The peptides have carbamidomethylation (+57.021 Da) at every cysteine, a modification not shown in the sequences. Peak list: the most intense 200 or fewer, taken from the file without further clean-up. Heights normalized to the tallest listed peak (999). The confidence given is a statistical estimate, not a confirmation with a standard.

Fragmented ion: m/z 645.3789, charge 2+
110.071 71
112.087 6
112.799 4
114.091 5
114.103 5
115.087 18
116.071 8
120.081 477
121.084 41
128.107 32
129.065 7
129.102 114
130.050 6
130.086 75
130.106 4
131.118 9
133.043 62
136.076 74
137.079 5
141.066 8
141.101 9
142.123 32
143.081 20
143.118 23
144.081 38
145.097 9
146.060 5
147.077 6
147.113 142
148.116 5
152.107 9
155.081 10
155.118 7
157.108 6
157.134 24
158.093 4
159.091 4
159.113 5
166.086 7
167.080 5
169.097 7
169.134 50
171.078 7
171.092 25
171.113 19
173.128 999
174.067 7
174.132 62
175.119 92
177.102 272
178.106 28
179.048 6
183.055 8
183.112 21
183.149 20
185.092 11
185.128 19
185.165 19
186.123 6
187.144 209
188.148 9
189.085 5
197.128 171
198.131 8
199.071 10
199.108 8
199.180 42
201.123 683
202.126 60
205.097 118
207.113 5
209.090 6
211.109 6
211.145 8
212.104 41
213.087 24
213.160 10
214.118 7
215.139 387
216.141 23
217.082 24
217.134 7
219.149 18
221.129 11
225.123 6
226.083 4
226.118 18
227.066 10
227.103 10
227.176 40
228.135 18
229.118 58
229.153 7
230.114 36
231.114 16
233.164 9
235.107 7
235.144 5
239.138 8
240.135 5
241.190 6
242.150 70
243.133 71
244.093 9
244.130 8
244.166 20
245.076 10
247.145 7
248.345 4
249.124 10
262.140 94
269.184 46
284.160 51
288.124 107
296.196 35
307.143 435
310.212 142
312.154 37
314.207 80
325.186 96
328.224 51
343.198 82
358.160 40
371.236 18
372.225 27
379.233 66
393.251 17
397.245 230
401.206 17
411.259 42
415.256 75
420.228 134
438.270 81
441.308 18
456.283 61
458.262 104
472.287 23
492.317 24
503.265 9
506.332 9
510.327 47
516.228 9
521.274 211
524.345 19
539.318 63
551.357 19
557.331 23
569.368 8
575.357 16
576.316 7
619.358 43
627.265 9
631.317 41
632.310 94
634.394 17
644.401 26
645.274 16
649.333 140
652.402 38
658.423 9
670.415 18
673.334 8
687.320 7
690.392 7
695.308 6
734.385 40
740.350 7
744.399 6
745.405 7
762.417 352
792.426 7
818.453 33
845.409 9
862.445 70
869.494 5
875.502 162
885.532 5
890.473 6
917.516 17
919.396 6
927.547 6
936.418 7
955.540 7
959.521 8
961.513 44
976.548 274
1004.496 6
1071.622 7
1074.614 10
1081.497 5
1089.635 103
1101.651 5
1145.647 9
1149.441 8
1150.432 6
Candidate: SIITILQTICK, probability 0.99
Mods: only the fixed ones
Molecular formula: C57H104N14O17S
Theoretical neutral mass: 1288.7425 Da
Bonds covered: 9 of 10
Order not shown by the fragments: S1-I2
Interpreted peaks:
173.13 → a2
201.12 → b2
307.14 → y2
215.14 → int IT
762.42 → y6
976.55 → y8
397.25 → b4-H2O
521.27 → y4
187.14 → int IT-CO
197.13 → int IT-H2O
875.50 → y7
147.11 → y1
310.21 → int IIT-H2O
649.33 → y5
420.23 → y3
129.10 → y1-H2O
1089.64 → y9
325.19 → int LQT-H2O
632.31 → y5-NH3
343.20 → int LQT
314.21 → b3
415.26 → b4
130.09 → y1-NH3
242.15 → int LQ
133.04 → C(cam) immonium
174.13 → a2 isotope
456.28 → int TILQ
202.13 → b2 isotope
328.22 → int IIT
510.33 → b5-H2O
199.18 → int II-CO
212.10 → int QT-H2O
631.32 → y5-H2O
227.18 → int II
230.11 → int QT
296.20 → b3-H2O
216.14 → int IT isotope
183.11 → b2-H2O
441.31 → int IITI
503.27 → y4-H2O
188.15 → int IT-CO isotope
198.13 → int IT-H2O isotope
959.52 → y8-NH3
1071.62 → y9-H2O
148.12 → y1 isotope
130.11 → y1-H2O isotope

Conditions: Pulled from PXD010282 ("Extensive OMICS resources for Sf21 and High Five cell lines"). The study's record names Spodoptera frugiperda and Trichoplusia ni. The sample: strain: Sf21; material: cells; extract: tryptic peptides, high pH reversed-phase prefractionated; method: MaxQuant Andromeda peak list, HCD FTMS. Protein digestion was performed with trypsin. The peak lists were processed by MaxQuant, which moves fragments of known charge to their 1+ m/z.